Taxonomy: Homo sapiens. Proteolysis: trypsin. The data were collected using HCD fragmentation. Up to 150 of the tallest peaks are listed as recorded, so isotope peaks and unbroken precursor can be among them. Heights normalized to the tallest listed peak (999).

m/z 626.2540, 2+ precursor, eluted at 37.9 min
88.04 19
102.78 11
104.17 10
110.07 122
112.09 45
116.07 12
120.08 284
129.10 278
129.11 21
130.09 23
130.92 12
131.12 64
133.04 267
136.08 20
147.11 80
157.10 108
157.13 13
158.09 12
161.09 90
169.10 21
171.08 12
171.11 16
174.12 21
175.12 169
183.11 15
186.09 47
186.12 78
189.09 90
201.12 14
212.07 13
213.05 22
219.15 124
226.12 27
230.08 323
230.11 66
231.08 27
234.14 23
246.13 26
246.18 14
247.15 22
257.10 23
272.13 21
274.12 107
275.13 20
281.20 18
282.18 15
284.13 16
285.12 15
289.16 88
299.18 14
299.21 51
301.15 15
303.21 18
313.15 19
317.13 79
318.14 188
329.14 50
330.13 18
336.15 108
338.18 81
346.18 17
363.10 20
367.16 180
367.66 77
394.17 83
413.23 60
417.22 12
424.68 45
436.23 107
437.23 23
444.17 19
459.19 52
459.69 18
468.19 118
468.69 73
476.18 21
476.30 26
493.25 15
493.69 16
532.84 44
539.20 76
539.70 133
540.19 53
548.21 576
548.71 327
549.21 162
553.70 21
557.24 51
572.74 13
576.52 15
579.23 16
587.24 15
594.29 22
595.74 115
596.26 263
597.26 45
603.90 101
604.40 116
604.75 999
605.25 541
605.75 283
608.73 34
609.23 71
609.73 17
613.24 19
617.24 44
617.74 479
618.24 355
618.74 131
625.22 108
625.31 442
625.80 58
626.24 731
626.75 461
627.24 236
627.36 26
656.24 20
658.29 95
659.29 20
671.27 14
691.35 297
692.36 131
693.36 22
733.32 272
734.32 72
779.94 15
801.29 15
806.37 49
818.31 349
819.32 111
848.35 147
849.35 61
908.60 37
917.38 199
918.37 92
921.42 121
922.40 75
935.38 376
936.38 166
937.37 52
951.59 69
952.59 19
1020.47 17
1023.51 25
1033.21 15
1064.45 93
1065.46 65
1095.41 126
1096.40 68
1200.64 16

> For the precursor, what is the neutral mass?
1250.493 Da; that is (m/z − 1.00728) times 2.

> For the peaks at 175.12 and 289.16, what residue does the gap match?
The separation is 114.04, consistent with asparagine (N) at residue mass 114.04.

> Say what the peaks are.
88.04 -> Imm-D; 110.07 -> Imm-H; 112.09 -> Imm-R-NH3; 120.08 -> Imm-F; 129.10 -> a1+; 133.04 -> Imm-C(cam); 157.10 -> b1+; 158.09 -> y1-NH3+; 175.12 -> y1+; 272.13 -> y2-NH3+; 289.16 -> y2+; 317.13 -> b2+; 363.10 -> internal C(cam)SD; 367.16 -> y5++; 367.66 -> y5++ isotope; 424.68 -> y6++; 436.23 -> y3+; 437.23 -> y3+ isotope; 459.19 -> y7-H2O++; 459.69 -> y7-H2O++ isotope; 468.19 -> y7++; 468.69 -> y7++ isotope; 539.20 -> b8++; 539.70 -> y8-NH3++; 548.21 -> y8++; 548.71 -> y8++ isotope; 549.21 -> y8++ 2nd isotope; 579.23 -> y4-NH3+; 596.26 -> y4+; 597.26 -> y4+ isotope; 617.24 -> precursor-H2O++; 617.74 -> precursor-NH3++; 618.24 -> precursor-NH3++ isotope; 618.74 -> precursor-NH3++ 2nd isotope; 733.32 -> y5+; 734.32 -> y5+ isotope; 848.35 -> y6+; 849.35 -> y6+ isotope; 935.38 -> y7+; 936.38 -> y7+ isotope; 937.37 -> y7+ 2nd isotope; 1095.41 -> y8+; 1096.40 -> y8+ isotope

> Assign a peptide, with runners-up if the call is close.
(carb)-LC(cam)SDHC(cam)FNR
Confidence: near certain, 99%

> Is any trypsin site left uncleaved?
Missed cleavages: none.

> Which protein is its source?
Zinc finger MYM-type protein 2 (ZMYM2, Q9UBW7), residues 447 to 455.